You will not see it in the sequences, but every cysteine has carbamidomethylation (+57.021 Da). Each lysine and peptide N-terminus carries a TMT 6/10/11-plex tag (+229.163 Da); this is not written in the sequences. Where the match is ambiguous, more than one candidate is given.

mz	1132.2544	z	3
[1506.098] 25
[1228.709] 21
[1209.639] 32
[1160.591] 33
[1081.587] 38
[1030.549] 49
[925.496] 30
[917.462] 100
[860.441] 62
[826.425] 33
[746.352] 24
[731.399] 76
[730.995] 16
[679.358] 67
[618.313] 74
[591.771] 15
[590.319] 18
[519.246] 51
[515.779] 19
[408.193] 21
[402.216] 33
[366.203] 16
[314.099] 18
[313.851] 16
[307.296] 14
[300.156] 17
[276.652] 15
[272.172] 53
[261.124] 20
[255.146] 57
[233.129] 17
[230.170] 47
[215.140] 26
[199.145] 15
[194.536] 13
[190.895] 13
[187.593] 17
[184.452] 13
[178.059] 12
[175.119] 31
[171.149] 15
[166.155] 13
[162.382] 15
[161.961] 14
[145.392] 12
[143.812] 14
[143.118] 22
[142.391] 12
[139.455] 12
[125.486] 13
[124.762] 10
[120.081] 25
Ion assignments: 175.119 y1 +R | 272.172 y2 +P | 679.358 y5 +PYF | 826.425 y6 +F | 925.496 y7 +V | 1081.587 y9 +GV | 1209.639 y10 +Q | 519.246 b2 +CE | 618.313 b3 +V | 731.399 b4 +I | 860.441 b5 +E | 917.462 b6 +G | 1030.549 b7 +L | 255.146 y2-NH3 | 402.216 y3-NH3 | 590.319 a3 | 171.149 VV-CO internal | 199.145 VV internal | 233.129 PY-CO internal | 261.124 PY internal | 300.156 IEG internal | 408.193 FPY internal | 120.081 imm(F) | 230.170 intact tag
Peptide: CEVIEGLEDDTAVVALELQGVVFPYFPR
Estimated probability: 90%
Formula: C152[13C]4H241N34[15N]O47S; Monoisotopic mass: 3393.7369 Da; Precursor mass error: +1.3 ppm; Bond coverage: 13 of 27; Protein match: Hyaluronan and proteoglycan link protein 1 (Hapln1, P03994); Location: 139-166; Protein's organism: Rattus norvegicus; Stretches of unproven order: C1-E2, E8-L18, G20-V21, P24-F26

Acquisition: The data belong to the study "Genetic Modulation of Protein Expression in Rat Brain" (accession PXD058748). Source organism: Rattus norvegicus. Experimental condition: material: whole brain. Digestion was done with trypsin. Mass spectrometer Orbitrap Fusion, fragmentation HCD.